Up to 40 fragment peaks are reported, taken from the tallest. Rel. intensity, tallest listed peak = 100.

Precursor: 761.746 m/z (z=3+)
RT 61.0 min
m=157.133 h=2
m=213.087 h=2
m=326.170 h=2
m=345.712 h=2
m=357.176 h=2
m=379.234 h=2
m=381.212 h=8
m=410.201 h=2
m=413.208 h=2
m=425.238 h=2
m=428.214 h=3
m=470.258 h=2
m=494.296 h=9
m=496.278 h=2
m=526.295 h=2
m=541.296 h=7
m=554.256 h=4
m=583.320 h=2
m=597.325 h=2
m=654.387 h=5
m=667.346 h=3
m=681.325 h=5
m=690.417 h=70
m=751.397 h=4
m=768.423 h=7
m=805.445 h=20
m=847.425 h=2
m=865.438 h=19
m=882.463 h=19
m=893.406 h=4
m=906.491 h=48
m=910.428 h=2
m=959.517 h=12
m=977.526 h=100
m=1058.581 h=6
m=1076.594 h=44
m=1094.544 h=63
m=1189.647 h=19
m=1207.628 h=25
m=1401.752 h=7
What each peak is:
* 381.212 = y3 +SFK
* 494.296 = y4 +I
* 690.417 = y6 +PV
* 345.712 = y6(2+)
* 805.445 = y7 +D
* 906.491 = y8 +T
* 977.526 = y9 +A
* 1076.594 = y10 +V
* 1401.752 = y13 +PDL
* 428.214 = b5
* 541.296 = b6 +L
* 654.387 = b7 +L
* 768.423 = b8 +N
* 882.463 = b9 +N
* 1094.544 = b11 +PD
* 1207.628 = b12 +L
* 959.517 = y9-H2O
* 1058.581 = y10-H2O
* 410.201 = b5-H2O
* 751.397 = b8-NH3
* 865.438 = b9-NH3
* 157.133 = a2
* 213.087 = int PD
* 326.170 = int PDL
* 357.176 = int IGAD
* 425.238 = int PDLV
* 496.278 = int PDLVA
* 597.325 = int PDLVAT
What it could be: {"AIGADLLNNPDLVATDPVISFK": 0.99}
Mods: none
Chemical formula: C103H167N25O33
Monoisotopic mass: 2282.2158 Da
Bonds covered: 13 of 21
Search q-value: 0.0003

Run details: The digesting enzyme was trypsin. Mass spectrometer used: Q Exactive.